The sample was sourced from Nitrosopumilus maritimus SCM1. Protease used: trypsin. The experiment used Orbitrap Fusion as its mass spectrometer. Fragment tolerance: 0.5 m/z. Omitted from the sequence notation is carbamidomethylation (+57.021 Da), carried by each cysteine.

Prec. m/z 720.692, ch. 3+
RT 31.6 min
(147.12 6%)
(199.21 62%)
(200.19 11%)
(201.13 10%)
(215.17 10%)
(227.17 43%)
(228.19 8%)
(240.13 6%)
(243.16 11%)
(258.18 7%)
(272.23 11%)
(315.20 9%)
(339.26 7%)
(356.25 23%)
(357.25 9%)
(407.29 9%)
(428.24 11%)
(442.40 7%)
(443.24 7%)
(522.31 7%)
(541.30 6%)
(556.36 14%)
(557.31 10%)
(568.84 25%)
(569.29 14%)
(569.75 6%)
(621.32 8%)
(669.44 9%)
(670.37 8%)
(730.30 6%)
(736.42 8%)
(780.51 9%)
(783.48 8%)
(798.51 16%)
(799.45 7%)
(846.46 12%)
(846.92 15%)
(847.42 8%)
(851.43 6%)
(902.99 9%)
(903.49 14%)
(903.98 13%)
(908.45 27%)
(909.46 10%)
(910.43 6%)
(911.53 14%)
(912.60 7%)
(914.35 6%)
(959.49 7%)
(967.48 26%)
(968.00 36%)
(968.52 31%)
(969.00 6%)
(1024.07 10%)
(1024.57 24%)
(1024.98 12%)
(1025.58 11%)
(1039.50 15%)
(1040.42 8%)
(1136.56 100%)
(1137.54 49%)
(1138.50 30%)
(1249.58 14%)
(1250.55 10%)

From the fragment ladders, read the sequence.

The 3+ precursor at m/z 720.692 corresponds to a neutral mass of 2159.054 Da.

Take water plus a proton (19.018) as the start and read the y series from the C-terminus:
y1 147.12: +128.10 = K/Q
y3 407.29: +260.17 = a gap that fits E + M, or F + L/I, or L/I + M(+15.99), or P + Y (order open)
y4 522.31: +115.02 = D
y5 621.32: +99.01 = V
y6 736.42: +115.10 = D
y7 851.43: +115.01 = D
y8 908.45: +57.02 = G
y9 1039.50: +131.05 = M
y10 1136.56: +97.06 = P
y11 1249.58: +113.02 = L/I
Step from the final y ion to the whole peptide (MH+): 910.48 = a gap that this step does not resolve

b series | from N-terminus | start H+ (1.007):
b2 227.17: +226.16 = a gap that fits E + P, or L/I + L/I (order open)
b3 356.25: +129.08 = E
b 783.48: +427.23 = a gap that this step does not resolve
b 911.53: +128.05 = K/Q

Putting the steps together: [gap 226.16]E[gap 427.23](K/Q)LPMGDDVD[gap 260.17](K/Q). This is not a full sequence. I and L are not distinguished.

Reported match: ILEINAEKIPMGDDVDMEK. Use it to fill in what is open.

IL weighs 226.168, for the gap of 226.16.
INAE weighs 427.207, for the gap of 427.23.
ME weighs 260.083, for the gap of 260.17.
Peptide mass: 2159.049 Da (calculated).

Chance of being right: 99%
Peak labels: y1 at 147.12, a2 at 199.21, b2 at 227.17, y2-H2O at 258.18, b3-NH3 at 339.26, b3 at 356.25, y3 at 407.29, y4 at 522.31, y10²⁺ at 568.84, y5 at 621.32, y6 at 736.42, y14-H2O²⁺ at 780.51, b7 at 783.48, y15²⁺ at 846.46, y7 at 851.43, y16²⁺ at 902.99, y8 at 908.45, y8 13C at 909.46, b8 at 911.53, b8 13C at 912.60, y17²⁺ at 967.48, y18²⁺ at 1024.07, y9 at 1039.50, y9 13C at 1040.42, y10 at 1136.56, y10 13C at 1137.54, y11 at 1249.58, y11 13C at 1250.55